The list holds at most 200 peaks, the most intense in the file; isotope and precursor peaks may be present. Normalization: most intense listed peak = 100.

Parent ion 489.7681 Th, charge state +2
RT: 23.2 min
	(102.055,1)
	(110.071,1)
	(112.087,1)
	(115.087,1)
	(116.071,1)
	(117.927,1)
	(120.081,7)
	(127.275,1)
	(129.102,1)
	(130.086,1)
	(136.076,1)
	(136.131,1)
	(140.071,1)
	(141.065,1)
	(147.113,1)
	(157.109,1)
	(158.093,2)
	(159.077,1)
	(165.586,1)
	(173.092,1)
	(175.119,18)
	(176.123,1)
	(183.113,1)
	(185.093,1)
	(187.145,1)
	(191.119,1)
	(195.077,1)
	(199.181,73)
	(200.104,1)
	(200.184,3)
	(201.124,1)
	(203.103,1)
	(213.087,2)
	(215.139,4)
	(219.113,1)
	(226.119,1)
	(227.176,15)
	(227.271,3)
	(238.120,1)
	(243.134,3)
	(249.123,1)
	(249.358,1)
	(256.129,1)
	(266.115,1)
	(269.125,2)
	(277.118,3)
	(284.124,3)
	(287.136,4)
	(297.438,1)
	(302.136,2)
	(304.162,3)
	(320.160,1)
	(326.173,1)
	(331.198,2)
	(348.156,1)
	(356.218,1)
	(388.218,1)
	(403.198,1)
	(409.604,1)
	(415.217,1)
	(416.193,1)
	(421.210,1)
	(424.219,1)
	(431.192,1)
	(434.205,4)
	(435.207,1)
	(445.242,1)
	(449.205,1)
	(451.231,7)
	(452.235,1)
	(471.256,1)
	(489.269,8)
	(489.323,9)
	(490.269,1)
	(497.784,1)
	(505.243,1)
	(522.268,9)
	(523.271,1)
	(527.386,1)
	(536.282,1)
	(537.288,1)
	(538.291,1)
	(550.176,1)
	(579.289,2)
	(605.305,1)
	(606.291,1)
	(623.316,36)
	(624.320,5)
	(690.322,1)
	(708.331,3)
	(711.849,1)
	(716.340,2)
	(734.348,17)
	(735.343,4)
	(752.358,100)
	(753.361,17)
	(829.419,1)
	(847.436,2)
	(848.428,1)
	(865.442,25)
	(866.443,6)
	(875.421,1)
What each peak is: 175.119 y1 +R | 304.162 y2 +E | 451.231 y3 +F | 522.268 y4 +A | 623.316 y5 +T | 752.358 y6 +E | 865.442 y7 +I | 227.176 b2 +II | 356.218 b3 +E | 157.109 y1-H2O | 158.093 y1-NH3 | 287.136 y2-NH3 | 434.205 y3-NH3 | 505.243 y4-NH3 | 605.305 y5-H2O | 606.291 y5-NH3 | 734.348 y6-H2O | 847.436 y7-H2O | 424.219 y7-H2O^2 | 199.181 a2 | 173.092 internal TA | 191.119 internal AF-CO | 215.139 internal IE-CO | 219.113 internal AF | 243.134 internal IE | 249.123 internal FE-CO | 277.118 internal FE | 284.124 internal ETA-H2O | 302.136 internal ETA | 320.160 internal TAF | 348.156 internal AFE | 415.217 internal IETA | 449.205 internal ETAF | 102.055 imm E | 112.087 imm R-NH3 | 120.081 imm F | 176.123 y1 13C | 200.184 a2 13C | 435.207 y3-NH3 13C | 452.235 y3 13C | 523.271 y4 13C | 624.320 y5 13C | 753.361 y6 13C | 866.443 y7 13C
Leading candidate: IIETAFER - 0.99
Mods: none; Theoretical neutral mass: 977.5182 Da; Bonds covered: 7 of 7; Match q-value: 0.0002; Observed mass: 977.522 Da; Cleavage: one end was not made by the enzyme

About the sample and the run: The digesting enzyme was trypsin. Fragmentation used: HCD.